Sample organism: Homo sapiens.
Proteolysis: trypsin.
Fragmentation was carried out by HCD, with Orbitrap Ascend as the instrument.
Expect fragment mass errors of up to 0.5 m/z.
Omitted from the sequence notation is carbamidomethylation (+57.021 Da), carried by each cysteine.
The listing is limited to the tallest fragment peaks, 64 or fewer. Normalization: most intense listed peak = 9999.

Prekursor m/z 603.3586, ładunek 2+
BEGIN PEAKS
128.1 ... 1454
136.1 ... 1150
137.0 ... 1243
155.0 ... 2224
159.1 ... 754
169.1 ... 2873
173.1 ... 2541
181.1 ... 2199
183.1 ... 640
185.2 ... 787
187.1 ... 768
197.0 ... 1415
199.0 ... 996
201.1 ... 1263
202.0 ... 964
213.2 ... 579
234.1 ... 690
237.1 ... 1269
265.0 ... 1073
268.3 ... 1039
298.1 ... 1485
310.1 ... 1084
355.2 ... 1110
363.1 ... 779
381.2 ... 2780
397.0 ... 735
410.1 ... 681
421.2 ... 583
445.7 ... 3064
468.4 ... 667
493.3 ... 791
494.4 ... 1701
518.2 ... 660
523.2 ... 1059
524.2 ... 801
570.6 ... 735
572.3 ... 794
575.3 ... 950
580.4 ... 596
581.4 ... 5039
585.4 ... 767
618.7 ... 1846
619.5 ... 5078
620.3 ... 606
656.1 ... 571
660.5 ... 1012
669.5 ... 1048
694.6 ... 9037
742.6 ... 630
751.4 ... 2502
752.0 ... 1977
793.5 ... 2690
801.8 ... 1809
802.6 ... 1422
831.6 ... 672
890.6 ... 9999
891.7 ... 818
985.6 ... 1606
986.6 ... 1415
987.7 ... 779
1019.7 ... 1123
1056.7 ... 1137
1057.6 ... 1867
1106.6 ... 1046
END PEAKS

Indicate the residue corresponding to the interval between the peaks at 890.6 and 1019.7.
The distance between the peaks is 129.1, which fits the residue mass of glutamate (E), 129.0.

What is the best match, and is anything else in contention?
VSEPVLSLPVR[+10.0083]
Confidence: confident

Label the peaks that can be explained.
159.1 (a2) | 169.1 (b2-H2O) | 185.2 (y1) | 187.1 (b2) | 298.1 (b3-H2O) | 381.2 (y3) | 445.7 (y8++) | 494.4 (y4) | 581.4 (y5) | 694.6 (y6) | 793.5 (y7) | 890.6 (y8) | 891.7 (y8 13C) | 1019.7 (y9) | 1106.6 (y10)

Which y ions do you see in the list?
y1, y3, y4, y5, y6, y7, y8, y9 and y10.

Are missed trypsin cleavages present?
No, none.

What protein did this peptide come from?
RNA demethylase ALKBH5 (ALKBH5, Q6P6C2), residues 239 to 249.